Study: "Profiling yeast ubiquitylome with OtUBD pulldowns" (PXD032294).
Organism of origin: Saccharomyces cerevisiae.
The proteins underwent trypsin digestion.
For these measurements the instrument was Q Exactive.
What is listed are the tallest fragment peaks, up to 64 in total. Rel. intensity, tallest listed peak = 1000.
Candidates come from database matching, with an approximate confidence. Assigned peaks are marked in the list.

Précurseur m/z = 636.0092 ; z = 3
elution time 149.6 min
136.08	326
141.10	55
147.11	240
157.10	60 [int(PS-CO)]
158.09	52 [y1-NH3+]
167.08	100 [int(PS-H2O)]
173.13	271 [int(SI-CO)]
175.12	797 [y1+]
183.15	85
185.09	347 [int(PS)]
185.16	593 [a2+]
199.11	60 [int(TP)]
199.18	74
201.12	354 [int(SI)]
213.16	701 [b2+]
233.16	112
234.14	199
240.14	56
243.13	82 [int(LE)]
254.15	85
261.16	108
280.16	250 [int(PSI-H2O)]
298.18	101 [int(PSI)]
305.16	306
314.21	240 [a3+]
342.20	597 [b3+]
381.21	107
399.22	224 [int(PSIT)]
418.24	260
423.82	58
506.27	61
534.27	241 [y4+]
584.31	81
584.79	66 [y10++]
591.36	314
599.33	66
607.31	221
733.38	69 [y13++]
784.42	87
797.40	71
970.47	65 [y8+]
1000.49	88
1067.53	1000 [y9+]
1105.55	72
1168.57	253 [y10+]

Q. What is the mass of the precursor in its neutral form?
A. 1905.006 Da [(m/z − 1.00728) × 3].

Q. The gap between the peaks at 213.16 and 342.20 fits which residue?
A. Delta = 129.04; match: glutamate (E) (residue mass 129.04).

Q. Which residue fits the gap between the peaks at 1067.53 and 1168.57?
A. The distance between the peaks is 101.04, which fits the residue mass of threonine (T), 101.05.

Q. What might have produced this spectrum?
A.
1. VLEVPSITPGELHDLMR | 99%

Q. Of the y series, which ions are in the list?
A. y1, y4, y8, y9, y10 and y13.

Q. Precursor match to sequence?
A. Taking 636.0083 as the calculated m/z, the error equals +1.5 ppm.

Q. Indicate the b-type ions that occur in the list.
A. b2 and b3.